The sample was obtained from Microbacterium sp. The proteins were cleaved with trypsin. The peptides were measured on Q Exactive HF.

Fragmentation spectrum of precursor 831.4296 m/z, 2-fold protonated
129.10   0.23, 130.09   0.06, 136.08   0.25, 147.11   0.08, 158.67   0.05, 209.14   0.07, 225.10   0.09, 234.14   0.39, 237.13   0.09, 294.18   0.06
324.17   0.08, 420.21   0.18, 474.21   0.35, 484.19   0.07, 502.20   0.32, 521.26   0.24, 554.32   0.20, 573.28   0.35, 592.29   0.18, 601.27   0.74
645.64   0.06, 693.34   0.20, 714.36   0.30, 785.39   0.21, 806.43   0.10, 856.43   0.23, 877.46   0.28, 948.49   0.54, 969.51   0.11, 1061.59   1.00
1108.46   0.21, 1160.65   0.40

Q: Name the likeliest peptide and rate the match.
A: GGYSHVIAALTATGESK - 99%

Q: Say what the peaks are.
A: 129.10 y1-18, 130.09 y1-17, 136.08 imm. Y, 147.11 y1, 209.14 internal HV-28, 225.10 internal SH, 234.14 y2, 237.13 internal HV, 324.17 internal SHV, 420.21 y4, 474.21 a5, 484.19 b5-18, 502.20 b5, 521.26 y5, 573.28 a6, 592.29 y6, 601.27 b6, 693.34 y7, 714.36 b7, 785.39 b8, 806.43 y8, 856.43 b9, 877.46 y9, 948.49 y10, 969.51 b10, 1061.59 y11, 1160.65 y12

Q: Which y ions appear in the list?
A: y1, y2, y4, y5, y6, y7, y8, y9, y10, y11 and y12.

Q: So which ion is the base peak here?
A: m/z 1061.59 represents y11, namely the last 11 residues (IAALTATGESK), charge 1+.

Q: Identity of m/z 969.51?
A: You are looking at b10 at m/z 969.51, which corresponds to the first 10 residues (GGYSHVIAAL), charge 1+.

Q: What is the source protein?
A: UDP-N-acetylglucosamine 1-carboxyvinyltransferase (murA, A0ACD4B1I0, Microbacterium maritypicum), residues 410 to 426.